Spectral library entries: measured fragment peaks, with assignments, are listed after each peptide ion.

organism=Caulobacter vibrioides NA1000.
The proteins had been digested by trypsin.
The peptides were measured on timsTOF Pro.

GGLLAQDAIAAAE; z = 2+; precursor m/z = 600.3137
* Mz 219.097, relInt 90, id y(2)
* Mz 254.148, relInt 86
* Mz 256.166, relInt 124, id int AIA
* Mz 291.135, relInt 121
* Mz 310.134, relInt 80
* Mz 313.187, relInt 93, id int LAQ
* Mz 313.219, relInt 562
* Mz 325.145, relInt 92
* Mz 341.255, relInt 93
* Mz 361.173, relInt 177, id y(4)
* Mz 363.631, relInt 96
* Mz 367.234, relInt 116
* Mz 371.188, relInt 237, id int DAIA
* Mz 407.118, relInt 125
* Mz 410.284, relInt 93
* Mz 411.183, relInt 80
* Mz 412.254, relInt 330, id b(5)
* Mz 421.181, relInt 88
* Mz 435.211, relInt 80
* Mz 439.702, relInt 85
* Mz 442.229, relInt 101
* Mz 454.133, relInt 86
* Mz 455.228, relInt 127
* Mz 455.296, relInt 97
* Mz 455.751, relInt 109
* Mz 456.260, relInt 282
* Mz 457.197, relInt 178
* Mz 459.732, relInt 171
* Mz 460.754, relInt 102
* Mz 465.672, relInt 92
* Mz 471.250, relInt 92
* Mz 471.265, relInt 132
* Mz 474.256, relInt 88, id y(5)
* Mz 482.220, relInt 123
* Mz 483.294, relInt 94
* Mz 484.994, relInt 112
* Mz 491.256, relInt 96
* Mz 491.702, relInt 129
* Mz 499.258, relInt 84
* Mz 500.254, relInt 90
* Mz 511.254, relInt 101
* Mz 512.312, relInt 113, id a(6)
* Mz 514.267, relInt 80
* Mz 540.306, relInt 245, id b(6)
* Mz 542.318, relInt 90
* Mz 543.282, relInt 97
* Mz 543.760, relInt 94
* Mz 550.721, relInt 89
* Mz 550.751, relInt 82
* Mz 554.171, relInt 105
* Mz 569.934, relInt 93
* Mz 570.281, relInt 253
* Mz 570.305, relInt 158
* Mz 571.286, relInt 321
* Mz 571.765, relInt 93
* Mz 584.338, relInt 133
* Mz 585.285, relInt 116
* Mz 586.337, relInt 80
* Mz 591.212, relInt 80
* Mz 594.317, relInt 100
* Mz 607.279, relInt 84
* Mz 612.328, relInt 381
* Mz 619.294, relInt 106
* Mz 638.330, relInt 85
* Mz 639.422, relInt 81
* Mz 640.364, relInt 159
* Mz 641.314, relInt 257
* Mz 655.330, relInt 104, id b(7)
* Mz 681.361, relInt 267
* Mz 683.407, relInt 140
* Mz 684.374, relInt 111
* Mz 687.304, relInt 81
* Mz 699.353, relInt 89
* Mz 712.354, relInt 333
* Mz 713.404, relInt 116
* Mz 726.370, relInt 414, id b(8)
* Mz 726.407, relInt 170
* Mz 740.379, relInt 125
* Mz 752.389, relInt 89
* Mz 754.416, relInt 148
* Mz 779.434, relInt 94
* Mz 782.438, relInt 230
* Mz 788.373, relInt 208, id y(8)
* Mz 798.418, relInt 296
* Mz 800.413, relInt 101
* Mz 821.444, relInt 237, id b(9)-18
* Mz 823.431, relInt 102
* Mz 839.459, relInt 654, id b(9)
* Mz 842.382, relInt 116, id y(9)-17
* Mz 868.453, relInt 305
* Mz 883.495, relInt 144
* Mz 885.499, relInt 101
* Mz 910.493, relInt 1000, id b(10)
* Mz 936.508, relInt 117
* Mz 964.518, relInt 174, id b(11)-17
* Mz 978.411, relInt 82
* Mz 981.530, relInt 729, id b(11)
* Mz 1035.564, relInt 82, id b(12)-17
* Mz 1052.576, relInt 121, id b(12)
* Mz 1163.550, relInt 89
Reliability: 0.99

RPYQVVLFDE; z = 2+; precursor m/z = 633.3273
* Mz 203.062, relInt 32
* Mz 217.130, relInt 30
* Mz 239.183, relInt 31
* Mz 245.075, relInt 38, id y(2)-18
* Mz 263.082, relInt 258, id y(2)
* Mz 263.103, relInt 61, id int FD
* Mz 284.194, relInt 101
* Mz 309.686, relInt 44
* Mz 322.674, relInt 51, id b(5)^2
* Mz 327.163, relInt 55
* Mz 328.210, relInt 36
* Mz 353.223, relInt 41
* Mz 363.160, relInt 29
* Mz 369.288, relInt 37
* Mz 371.128, relInt 32
* Mz 372.713, relInt 124
* Mz 375.166, relInt 37
* Mz 376.190, relInt 98
* Mz 377.185, relInt 57
* Mz 378.667, relInt 62
* Mz 391.199, relInt 77, id int YQV
* Mz 403.296, relInt 35
* Mz 410.155, relInt 223, id y(3)
* Mz 417.222, relInt 42, id b(3)
* Mz 417.264, relInt 37
* Mz 428.757, relInt 121, id b(7)^2
* Mz 457.243, relInt 28
* Mz 469.332, relInt 30
* Mz 490.997, relInt 34
* Mz 502.283, relInt 101, id b(8)^2
* Mz 502.742, relInt 87
* Mz 512.164, relInt 43
* Mz 514.302, relInt 37
* Mz 520.237, relInt 31
* Mz 523.237, relInt 49, id y(4)
* Mz 524.247, relInt 31
* Mz 532.290, relInt 84
* Mz 537.337, relInt 50
* Mz 545.283, relInt 161, id b(4)
* Mz 547.745, relInt 36
* Mz 552.275, relInt 31
* Mz 555.353, relInt 28
* Mz 598.364, relInt 30
* Mz 599.403, relInt 30
* Mz 603.301, relInt 51
* Mz 604.126, relInt 36
* Mz 607.338, relInt 36
* Mz 612.364, relInt 62
* Mz 616.359, relInt 142
* Mz 617.318, relInt 36
* Mz 622.309, relInt 107, id y(5)
* Mz 622.668, relInt 31
* Mz 624.322, relInt 72, id p-18^2
* Mz 644.349, relInt 484, id b(5)
* Mz 650.347, relInt 47
* Mz 673.306, relInt 68
* Mz 675.313, relInt 40
* Mz 711.259, relInt 119
* Mz 714.272, relInt 64
* Mz 715.419, relInt 185, id a(6)
* Mz 726.389, relInt 37, id b(6)-17
* Mz 743.416, relInt 904, id b(6)
* Mz 744.576, relInt 36
* Mz 762.397, relInt 29
* Mz 774.349, relInt 38
* Mz 780.402, relInt 37
* Mz 782.300, relInt 146
* Mz 828.511, relInt 130, id a(7)
* Mz 831.377, relInt 139
* Mz 839.470, relInt 52, id b(7)-17
* Mz 839.533, relInt 31
* Mz 852.327, relInt 31
* Mz 856.386, relInt 37
* Mz 856.453, relInt 58
* Mz 856.503, relInt 1000, id b(7)
* Mz 860.529, relInt 30
* Mz 862.440, relInt 39
* Mz 869.325, relInt 228
* Mz 869.332, relInt 89
* Mz 870.195, relInt 36
* Mz 910.485, relInt 69
* Mz 917.443, relInt 29
* Mz 922.442, relInt 37
* Mz 942.495, relInt 31
* Mz 975.576, relInt 57, id a(8)
* Mz 982.403, relInt 36
* Mz 983.408, relInt 60
* Mz 991.461, relInt 43
* Mz 1003.566, relInt 490, id b(8)
* Mz 1028.530, relInt 38
* Mz 1053.660, relInt 40
* Mz 1058.541, relInt 47
* Mz 1081.594, relInt 37
* Mz 1085.527, relInt 40
* Mz 1095.495, relInt 140
* Mz 1096.485, relInt 43
* Mz 1118.570, relInt 36
* Mz 1118.611, relInt 143, id b(9)
* Mz 1118.657, relInt 42
* Mz 1227.617, relInt 43
Reliability: 0.99

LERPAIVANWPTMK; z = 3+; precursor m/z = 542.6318
* Mz 272.084, relInt 36
* Mz 281.112, relInt 34
* Mz 294.144, relInt 47
* Mz 296.171, relInt 45
* Mz 299.080, relInt 34
* Mz 302.158, relInt 52
* Mz 332.169, relInt 41
* Mz 339.114, relInt 41
* Mz 341.147, relInt 44
* Mz 347.116, relInt 38
* Mz 351.232, relInt 43
* Mz 361.217, relInt 40
* Mz 373.637, relInt 44
* Mz 376.578, relInt 33
* Mz 379.200, relInt 34, id y(3)
* Mz 380.225, relInt 45
* Mz 388.585, relInt 35
* Mz 402.079, relInt 36
* Mz 410.621, relInt 43
* Mz 411.280, relInt 75
* Mz 420.161, relInt 42
* Mz 425.171, relInt 34
* Mz 425.756, relInt 49, id b(8)^2
* Mz 426.524, relInt 61
* Mz 429.673, relInt 51
* Mz 435.261, relInt 50
* Mz 441.071, relInt 49
* Mz 452.242, relInt 38
* Mz 455.173, relInt 45
* Mz 456.140, relInt 44
* Mz 458.241, relInt 49, id y(4)-18
* Mz 465.734, relInt 81
* Mz 467.660, relInt 40
* Mz 468.221, relInt 34
* Mz 468.670, relInt 61
* Mz 471.750, relInt 38
* Mz 474.278, relInt 39
* Mz 474.302, relInt 84
* Mz 476.251, relInt 838, id y(4)
* Mz 478.268, relInt 48, id b(4)-18
* Mz 481.214, relInt 43
* Mz 483.268, relInt 75
* Mz 485.699, relInt 55
* Mz 497.223, relInt 44
* Mz 500.236, relInt 39
* Mz 504.189, relInt 36
* Mz 504.229, relInt 51
* Mz 505.691, relInt 39
* Mz 522.895, relInt 40
* Mz 523.569, relInt 57
* Mz 538.289, relInt 117
* Mz 539.331, relInt 155, id a(5)
* Mz 551.732, relInt 44
* Mz 555.264, relInt 43
* Mz 555.734, relInt 37
* Mz 566.296, relInt 38
* Mz 567.322, relInt 371, id b(5)
* Mz 572.242, relInt 38
* Mz 575.353, relInt 36
* Mz 586.747, relInt 52
* Mz 588.328, relInt 35
* Mz 615.753, relInt 40
* Mz 624.372, relInt 36
* Mz 626.325, relInt 42
* Mz 635.353, relInt 34
* Mz 642.305, relInt 42
* Mz 652.413, relInt 163, id a(6)
* Mz 658.360, relInt 109
* Mz 662.329, relInt 272, id y(5)
* Mz 667.219, relInt 49
* Mz 667.351, relInt 81
* Mz 676.293, relInt 36
* Mz 678.288, relInt 37
* Mz 679.143, relInt 39
* Mz 679.426, relInt 68
* Mz 680.407, relInt 1000, id b(6)
* Mz 683.413, relInt 58
* Mz 684.873, relInt 38
* Mz 685.317, relInt 69
* Mz 709.318, relInt 34
* Mz 727.256, relInt 36
* Mz 737.434, relInt 34
* Mz 743.332, relInt 41
* Mz 749.393, relInt 51
* Mz 751.477, relInt 80, id a(7)
* Mz 756.423, relInt 46
* Mz 759.349, relInt 67, id y(6)-17
* Mz 776.377, relInt 162, id y(6)
* Mz 779.474, relInt 128, id b(7)
* Mz 787.336, relInt 48
* Mz 801.273, relInt 37
* Mz 830.376, relInt 80, id y(7)-17
* Mz 847.412, relInt 360, id y(7)
* Mz 937.552, relInt 47
* Mz 946.484, relInt 55, id y(8)
* Mz 964.554, relInt 45, id b(9)
* Mz 1055.589, relInt 36
* Mz 1075.349, relInt 34
* Mz 1114.387, relInt 48
* Mz 1608.853, relInt 361
Reliability: 0.99

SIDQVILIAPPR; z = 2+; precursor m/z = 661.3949
* Mz 229.111, relInt 53
* Mz 235.104, relInt 48
* Mz 238.104, relInt 38
* Mz 298.136, relInt 43, id b(3)-18
* Mz 317.179, relInt 42
* Mz 339.164, relInt 37
* Mz 342.221, relInt 50
* Mz 351.214, relInt 38, id y(3)-18
* Mz 363.187, relInt 42
* Mz 366.175, relInt 64
* Mz 369.221, relInt 226, id y(3)
* Mz 375.196, relInt 53
* Mz 384.162, relInt 52
* Mz 411.234, relInt 53
* Mz 413.176, relInt 47
* Mz 416.214, relInt 126, id a(4)
* Mz 423.195, relInt 48
* Mz 432.246, relInt 44
* Mz 437.277, relInt 96
* Mz 438.232, relInt 56
* Mz 440.256, relInt 724, id y(4)
* Mz 440.273, relInt 77
* Mz 444.170, relInt 73
* Mz 444.201, relInt 81, id b(4)
* Mz 445.207, relInt 86
* Mz 454.268, relInt 64
* Mz 457.238, relInt 97
* Mz 458.253, relInt 42
* Mz 460.238, relInt 77
* Mz 471.245, relInt 68
* Mz 490.257, relInt 66
* Mz 497.269, relInt 54
* Mz 498.251, relInt 45
* Mz 502.172, relInt 48
* Mz 508.244, relInt 35
* Mz 509.251, relInt 35
* Mz 515.280, relInt 104, id a(5)
* Mz 525.265, relInt 70, id b(5)-18
* Mz 526.249, relInt 46, id b(5)-17
* Mz 541.271, relInt 87
* Mz 543.255, relInt 44
* Mz 543.278, relInt 560, id b(5)
* Mz 550.223, relInt 35
* Mz 551.316, relInt 52
* Mz 553.343, relInt 620, id y(5)
* Mz 557.295, relInt 37
* Mz 560.234, relInt 63
* Mz 567.378, relInt 42
* Mz 569.320, relInt 180
* Mz 569.345, relInt 48
* Mz 596.305, relInt 38
* Mz 607.751, relInt 39
* Mz 610.350, relInt 53
* Mz 612.351, relInt 42
* Mz 614.351, relInt 47
* Mz 616.308, relInt 98
* Mz 616.354, relInt 49
* Mz 622.870, relInt 55
* Mz 630.314, relInt 61
* Mz 635.756, relInt 69
* Mz 636.283, relInt 55
* Mz 637.206, relInt 48
* Mz 637.400, relInt 138
* Mz 638.347, relInt 45, id b(6)-18
* Mz 639.352, relInt 65
* Mz 639.378, relInt 47
* Mz 652.814, relInt 66
* Mz 655.397, relInt 38
* Mz 656.366, relInt 161, id b(6)
* Mz 666.233, relInt 58
* Mz 666.431, relInt 670, id y(6)
* Mz 667.407, relInt 48
* Mz 693.465, relInt 54
* Mz 698.336, relInt 62
* Mz 746.448, relInt 35
* Mz 752.435, relInt 63
* Mz 753.982, relInt 50
* Mz 769.444, relInt 217, id b(7)
* Mz 779.478, relInt 74
* Mz 779.515, relInt 1000, id y(7)
* Mz 783.466, relInt 37
* Mz 786.359, relInt 40
* Mz 808.335, relInt 42
* Mz 826.421, relInt 61
* Mz 840.479, relInt 88
* Mz 854.492, relInt 36
* Mz 857.545, relInt 56
* Mz 865.519, relInt 90, id b(8)-17
* Mz 871.396, relInt 52
* Mz 873.435, relInt 57
* Mz 878.605, relInt 54
* Mz 879.576, relInt 72
* Mz 954.535, relInt 72
* Mz 1005.486, relInt 53
* Mz 1007.638, relInt 92
* Mz 1023.486, relInt 42
* Mz 1060.616, relInt 48
* Mz 1121.665, relInt 58, id y(10)
* Mz 1122.660, relInt 127
* Mz 1285.666, relInt 89
Reliability: 0.99